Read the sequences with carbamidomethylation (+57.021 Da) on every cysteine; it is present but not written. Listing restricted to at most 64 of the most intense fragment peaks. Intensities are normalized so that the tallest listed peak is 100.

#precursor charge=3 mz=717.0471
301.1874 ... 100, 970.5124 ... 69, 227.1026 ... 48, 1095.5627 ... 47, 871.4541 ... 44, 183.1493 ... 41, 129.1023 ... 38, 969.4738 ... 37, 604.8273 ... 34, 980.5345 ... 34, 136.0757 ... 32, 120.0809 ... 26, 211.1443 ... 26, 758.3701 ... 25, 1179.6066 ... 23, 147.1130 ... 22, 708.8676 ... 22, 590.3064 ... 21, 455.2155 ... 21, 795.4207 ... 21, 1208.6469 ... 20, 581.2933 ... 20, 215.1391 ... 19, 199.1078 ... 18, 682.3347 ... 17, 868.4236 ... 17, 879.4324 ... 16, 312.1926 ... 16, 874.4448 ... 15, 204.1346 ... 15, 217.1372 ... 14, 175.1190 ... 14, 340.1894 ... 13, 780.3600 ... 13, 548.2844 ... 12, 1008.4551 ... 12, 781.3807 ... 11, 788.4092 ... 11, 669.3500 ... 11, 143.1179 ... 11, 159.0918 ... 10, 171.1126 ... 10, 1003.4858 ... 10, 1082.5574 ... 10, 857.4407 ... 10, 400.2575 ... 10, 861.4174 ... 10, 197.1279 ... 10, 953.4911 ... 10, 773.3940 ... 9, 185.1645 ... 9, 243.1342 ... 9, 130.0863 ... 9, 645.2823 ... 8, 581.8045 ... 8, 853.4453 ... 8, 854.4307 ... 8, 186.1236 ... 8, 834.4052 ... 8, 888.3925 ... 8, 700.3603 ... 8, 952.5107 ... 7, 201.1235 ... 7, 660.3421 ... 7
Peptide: SNEGKELLVPLTSSMYVPGK, confident
Modifications: none | Chemical formula: C95H157N23O31S | Monoisotopic mass: 2148.1137 Da | Bonds covered: 11 of 19 | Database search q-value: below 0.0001 | From protein: Prefoldin subunit 5 (PFDN5, Q99471) | Protein positions: 56-75 | Residues the ladder does not order: S1-E6, S13-Y16
Peak assignments:
147.1130: y1
204.1346: y2
301.1874: y3
400.2575: y4
868.4236: y8
969.4738: y9
1082.5574: y10
1179.6066: y11
590.3064: y11²⁺
645.2823: b6
758.3701: b7
871.4541: b8
970.5124: b9
129.1023: y1-H2O
130.0863: y1-NH3
186.1236: y2-H2O
853.4453: b8-H2O
854.4307: b8-NH3
952.5107: b9-H2O
953.4911: b9-NH3
183.1493: int. PL-CO
197.1279: int. VP
211.1443: int. PL
215.1391: int. LT
243.1342: int. EL
312.1926: int. PLT
136.0757: immonium Y

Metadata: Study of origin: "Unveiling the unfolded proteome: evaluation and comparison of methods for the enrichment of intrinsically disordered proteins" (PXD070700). This sample is of Homo sapiens origin. Recorded for this sample: strain: MDA-MB-231; material: cells; health: breast adenocarcinoma; medium: DMEM with 10% fetal bovine serum. Digestion: trypsin. Instrument = Orbitrap Exploris 240; fragmentation = HCD.